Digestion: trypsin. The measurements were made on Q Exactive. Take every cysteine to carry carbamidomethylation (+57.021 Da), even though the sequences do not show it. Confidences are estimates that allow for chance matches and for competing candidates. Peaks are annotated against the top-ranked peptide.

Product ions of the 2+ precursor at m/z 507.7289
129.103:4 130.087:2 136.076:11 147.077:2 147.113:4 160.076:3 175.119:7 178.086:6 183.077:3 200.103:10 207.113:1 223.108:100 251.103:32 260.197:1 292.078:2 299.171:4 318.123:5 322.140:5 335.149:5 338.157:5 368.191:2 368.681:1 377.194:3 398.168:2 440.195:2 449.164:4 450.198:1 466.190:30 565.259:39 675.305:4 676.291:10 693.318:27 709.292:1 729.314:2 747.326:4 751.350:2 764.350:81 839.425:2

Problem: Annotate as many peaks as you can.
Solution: [(223.11, "a2"), (764.35, "y6"), (565.26, "y4"), (251.10, "b2"), (466.19, "y3"), (693.32, "y5"), (136.08, "imm. Y"), (200.10, "int AQ"), (676.29, "y5-NH3"), (175.12, "y1"), (318.12, "y2-NH3"), (335.15, "y2"), (322.14, "b3"), (449.16, "y3-NH3"), (747.33, "y6-NH3"), (299.17, "int AQV"), (292.08, "int MC"), (450.20, "b4")]

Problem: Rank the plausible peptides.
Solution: SYAQVMCR [99%]

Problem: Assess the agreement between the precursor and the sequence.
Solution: That is an error of +1.0 ppm, since the calculated m/z is 507.7284.